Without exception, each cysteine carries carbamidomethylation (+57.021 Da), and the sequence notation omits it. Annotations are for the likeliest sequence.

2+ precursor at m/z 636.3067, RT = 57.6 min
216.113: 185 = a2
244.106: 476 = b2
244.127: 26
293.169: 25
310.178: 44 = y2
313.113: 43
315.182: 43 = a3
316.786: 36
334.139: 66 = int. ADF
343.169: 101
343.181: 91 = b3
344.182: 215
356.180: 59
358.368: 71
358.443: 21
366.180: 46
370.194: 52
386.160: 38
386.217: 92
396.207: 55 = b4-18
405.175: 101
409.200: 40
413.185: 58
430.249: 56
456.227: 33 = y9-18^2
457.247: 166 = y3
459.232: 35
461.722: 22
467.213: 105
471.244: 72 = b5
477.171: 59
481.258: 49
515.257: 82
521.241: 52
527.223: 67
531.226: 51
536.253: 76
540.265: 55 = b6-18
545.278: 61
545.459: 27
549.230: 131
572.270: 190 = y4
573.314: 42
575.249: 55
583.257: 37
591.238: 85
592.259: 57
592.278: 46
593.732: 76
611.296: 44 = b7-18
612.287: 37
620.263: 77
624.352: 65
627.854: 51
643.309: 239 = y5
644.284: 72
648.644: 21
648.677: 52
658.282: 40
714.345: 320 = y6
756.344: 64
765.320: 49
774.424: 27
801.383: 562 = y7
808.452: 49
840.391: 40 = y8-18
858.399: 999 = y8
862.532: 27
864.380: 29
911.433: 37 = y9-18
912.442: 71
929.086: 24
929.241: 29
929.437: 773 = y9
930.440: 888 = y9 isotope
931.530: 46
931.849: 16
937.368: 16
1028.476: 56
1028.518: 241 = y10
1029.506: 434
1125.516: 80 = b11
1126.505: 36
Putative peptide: GWVAGSAADFYK [99%]
Theoretical neutral mass: 1270.5982 Da; Cleavages seen: 10 of 11; Species: Flavobacterium johnsoniae; Precursor neutral mass: 1270.599 Da; Order taken from the database: G1-W2

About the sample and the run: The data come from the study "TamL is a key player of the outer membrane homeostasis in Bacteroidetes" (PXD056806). Biological source: Flavobacterium johnsoniae. Sample conditions: medium: CYE medium. Digestion enzyme: trypsin. The instrument in this experiment was timsTOF Pro.